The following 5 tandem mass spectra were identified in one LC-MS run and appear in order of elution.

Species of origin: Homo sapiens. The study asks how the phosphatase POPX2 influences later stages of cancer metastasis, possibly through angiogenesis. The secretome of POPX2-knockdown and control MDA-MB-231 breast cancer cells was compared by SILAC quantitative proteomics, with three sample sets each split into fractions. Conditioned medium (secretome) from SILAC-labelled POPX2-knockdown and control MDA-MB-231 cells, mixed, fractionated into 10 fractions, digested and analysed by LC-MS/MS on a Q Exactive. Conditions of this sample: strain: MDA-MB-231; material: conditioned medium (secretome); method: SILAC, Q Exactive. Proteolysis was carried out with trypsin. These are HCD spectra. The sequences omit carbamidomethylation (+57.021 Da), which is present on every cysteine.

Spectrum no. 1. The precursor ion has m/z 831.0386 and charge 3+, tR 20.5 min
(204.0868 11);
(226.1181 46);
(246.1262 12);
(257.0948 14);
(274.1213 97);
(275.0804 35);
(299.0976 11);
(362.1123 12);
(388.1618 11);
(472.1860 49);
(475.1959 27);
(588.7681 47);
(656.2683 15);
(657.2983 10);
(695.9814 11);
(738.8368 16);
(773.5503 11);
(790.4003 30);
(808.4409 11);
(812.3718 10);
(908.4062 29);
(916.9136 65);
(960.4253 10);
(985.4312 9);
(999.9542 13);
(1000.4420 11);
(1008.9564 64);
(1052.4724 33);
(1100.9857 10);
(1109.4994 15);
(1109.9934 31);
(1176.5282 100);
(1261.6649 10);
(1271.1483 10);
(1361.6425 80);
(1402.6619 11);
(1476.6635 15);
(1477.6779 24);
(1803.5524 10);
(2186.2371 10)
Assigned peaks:
790.40	y7
1176.53	y10 +PCE
588.77	y10²⁺
1361.64	y12 +GK
1476.66	y13 +N[Deamidated]
738.84	y13²⁺
916.91	y16²⁺ +PQM
960.43	y17²⁺ +S
1008.96	y18²⁺ +P
1052.47	y19²⁺ +S
1109.50	y20²⁺ +N
274.12	b2 +LC
388.16	b3 +N
475.20	b4 +S
908.41	y16-NH3²⁺
999.95	y18-H2O²⁺
1000.44	y18-NH3²⁺
1100.99	y20-NH3²⁺
246.13	a2
226.12	internal PQ
275.08	internal CN
362.11	internal CNS
472.19	internal PQMN[Deamidated]
656.27	internal PSPQMN[Deamidated]
657.30	internal PQMN[Deamidated]GK
1109.99	y20²⁺ M+1
1477.68	y13 M+1
Possible peptides: {"LCNSPSPQMN[Deamidated]GKPCEGEARETK": "high"}
Mods: deamidation on N10
Molecular formula: C99H163N31O38S3

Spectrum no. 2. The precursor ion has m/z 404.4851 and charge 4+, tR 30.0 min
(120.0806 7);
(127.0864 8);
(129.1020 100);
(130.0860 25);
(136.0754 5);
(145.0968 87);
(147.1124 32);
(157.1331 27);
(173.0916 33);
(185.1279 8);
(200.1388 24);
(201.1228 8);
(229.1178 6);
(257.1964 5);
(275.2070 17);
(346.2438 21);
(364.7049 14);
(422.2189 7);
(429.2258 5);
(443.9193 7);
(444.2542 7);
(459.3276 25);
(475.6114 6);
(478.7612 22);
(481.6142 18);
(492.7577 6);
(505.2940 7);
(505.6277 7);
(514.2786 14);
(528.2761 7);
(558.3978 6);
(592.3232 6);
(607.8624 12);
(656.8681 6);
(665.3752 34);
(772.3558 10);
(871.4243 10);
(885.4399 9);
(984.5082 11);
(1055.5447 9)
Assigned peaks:
147.11	y1 +K
275.21	y2 +K
346.24	y3 +A
459.33	y4 +L
558.40	y5 +V
607.86	y11²⁺
665.38	y12²⁺ +D
443.92	y12³⁺
481.61	y13³⁺ +L
505.29	y14³⁺ +A
173.09	b2 +TA
129.10	y1-H2O
130.09	y1-NH3
257.20	y2-H2O
656.87	y12-NH3²⁺
145.10	a2
157.13	internal AL-CO
185.13	internal AL
200.14	internal AK
201.12	internal LD-CO
229.12	internal LD
444.25	y12³⁺ M+1
505.63	y14³⁺ M+1
Possible peptides: {"TALDDRKEGAVLAKK": "very high"}
Mods: none
Molecular formula: C69H123N21O23

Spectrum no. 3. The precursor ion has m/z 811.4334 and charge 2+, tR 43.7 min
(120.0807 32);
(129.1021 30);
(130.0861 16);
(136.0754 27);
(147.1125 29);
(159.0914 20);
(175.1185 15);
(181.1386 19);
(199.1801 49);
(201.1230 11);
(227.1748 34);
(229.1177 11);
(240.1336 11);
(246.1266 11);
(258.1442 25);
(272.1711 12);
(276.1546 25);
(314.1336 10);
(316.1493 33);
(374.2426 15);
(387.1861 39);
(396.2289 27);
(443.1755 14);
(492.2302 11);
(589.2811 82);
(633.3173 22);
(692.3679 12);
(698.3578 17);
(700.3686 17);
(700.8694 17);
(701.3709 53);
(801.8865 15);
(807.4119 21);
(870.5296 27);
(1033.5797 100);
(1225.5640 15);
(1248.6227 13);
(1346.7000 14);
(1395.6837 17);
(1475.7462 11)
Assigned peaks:
147.11	y1 +K
276.15	y2 +E
492.23	y4 +SE
589.28	y5 +P
1248.62	y10
1395.68	y11 +F
227.17	b2 +LI
374.24	b3 +F
1033.58	b8
1346.70	b11 +PSE
1475.75	b12 +E
129.10	y1-H2O
130.09	y1-NH3
258.14	y2-H2O
387.19	y3-H2O
199.18	a2
314.13	internal PSE
443.18	internal PSEE
120.08	immonium F
Possible peptides: {"LIFLFRQDPSEEK": "very high"}
Mods: none
Molecular formula: C75H116N18O22

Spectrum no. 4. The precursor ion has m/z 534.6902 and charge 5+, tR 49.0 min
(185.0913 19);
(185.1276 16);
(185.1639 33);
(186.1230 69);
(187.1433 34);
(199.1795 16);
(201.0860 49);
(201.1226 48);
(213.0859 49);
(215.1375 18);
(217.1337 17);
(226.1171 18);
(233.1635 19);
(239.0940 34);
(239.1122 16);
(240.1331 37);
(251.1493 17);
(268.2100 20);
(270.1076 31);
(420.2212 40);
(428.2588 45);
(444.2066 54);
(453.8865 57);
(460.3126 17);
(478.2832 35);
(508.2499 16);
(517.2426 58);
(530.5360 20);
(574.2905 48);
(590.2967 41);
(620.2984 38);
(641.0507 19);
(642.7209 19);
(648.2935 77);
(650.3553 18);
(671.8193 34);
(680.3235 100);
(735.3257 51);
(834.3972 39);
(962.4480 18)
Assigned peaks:
420.22	y3 +SWK
620.30	y5 +AE
735.33	y6 +D
834.40	y7 +V
962.45	y8 +Q
574.29	y10²⁺ +GK
680.32	y12²⁺ +PD
453.89	y12³⁺
201.09	b2 +AE
444.21	b4 +KD
671.82	y12-NH3²⁺
270.11	internal PDG
Possible peptides: {"AEKDSKPIKVTLPDGKQVDAESWK": "high"}
Mods: none
Molecular formula: C118H193N31O39

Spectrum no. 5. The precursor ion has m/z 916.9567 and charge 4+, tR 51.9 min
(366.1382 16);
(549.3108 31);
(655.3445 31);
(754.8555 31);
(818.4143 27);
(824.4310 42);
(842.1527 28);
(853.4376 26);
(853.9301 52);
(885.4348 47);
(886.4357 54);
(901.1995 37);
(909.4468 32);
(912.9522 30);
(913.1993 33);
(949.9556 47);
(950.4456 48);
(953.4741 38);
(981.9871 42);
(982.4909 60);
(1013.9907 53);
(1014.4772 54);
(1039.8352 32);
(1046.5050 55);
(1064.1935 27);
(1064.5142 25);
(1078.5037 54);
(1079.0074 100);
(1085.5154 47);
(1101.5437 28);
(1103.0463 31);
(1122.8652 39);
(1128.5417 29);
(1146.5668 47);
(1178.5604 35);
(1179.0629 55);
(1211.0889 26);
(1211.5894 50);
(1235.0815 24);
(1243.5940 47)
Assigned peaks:
885.43	y15²⁺
949.96	y16²⁺ +E
1013.99	y17²⁺ +Q
1078.50	y18²⁺ +E
1178.56	y20²⁺ +SL
549.31	b5
824.43	b7 +FQ
953.47	b8 +E
655.34	b11²⁺ +KVE
853.44	y15-CH4SO²⁺
981.99	y17-CH4SO²⁺
1046.51	y18-CH4SO²⁺
1146.57	y20-CH4SO²⁺
982.49	y17-CH4SO²⁺ M+1
1079.01	y18²⁺ M+1
1179.06	y20²⁺ M+1
Possible peptides: {"AVIQHFQEKVESLEQEAANERQQLVETHM[Oxidation]AR": "high"}
Mods: oxidation on M29
Molecular formula: C155H250N48O53S